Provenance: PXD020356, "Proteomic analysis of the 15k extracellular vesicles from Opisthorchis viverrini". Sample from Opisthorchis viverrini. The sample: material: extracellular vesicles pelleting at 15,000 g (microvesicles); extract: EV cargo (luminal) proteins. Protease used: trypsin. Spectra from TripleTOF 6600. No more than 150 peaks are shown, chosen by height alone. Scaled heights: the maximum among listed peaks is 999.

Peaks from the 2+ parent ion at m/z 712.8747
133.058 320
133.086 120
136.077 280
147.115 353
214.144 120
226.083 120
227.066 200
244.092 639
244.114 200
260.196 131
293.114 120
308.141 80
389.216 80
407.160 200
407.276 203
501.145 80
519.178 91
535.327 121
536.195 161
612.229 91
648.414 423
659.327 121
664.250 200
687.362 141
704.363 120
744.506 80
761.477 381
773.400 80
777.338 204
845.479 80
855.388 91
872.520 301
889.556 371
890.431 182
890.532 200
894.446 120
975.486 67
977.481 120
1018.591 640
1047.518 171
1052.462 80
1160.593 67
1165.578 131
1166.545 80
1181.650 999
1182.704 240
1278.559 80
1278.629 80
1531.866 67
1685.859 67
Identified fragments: 136.077: immonium Y; 147.115: y1; 226.083: b2-H2O; 227.066: b2-NH3; 244.092: b2; 260.196: y2; 293.114: YE internal; 389.216: LQF internal; 407.160: b3; 519.178: b4-NH3; 535.327: y4; 536.195: b4; 648.414: y5; 664.250: b5; 704.363: precursor-NH3 2+; 761.477: y6; 777.338: b6; 872.520: y7-NH3; 889.556: y7; 890.431: b7; 1018.591: y8; 1181.650: y9; 1278.629: b10
Best match: DQYEQILQFIK [99%]
Modified residues: none | Chemical formula: C66H101N15O20 | Calculated monoisotopic mass: 1423.7347 Da | Mass error: +0.1 ppm | Explained intensity: 66% | Neutral mass: 1423.735 Da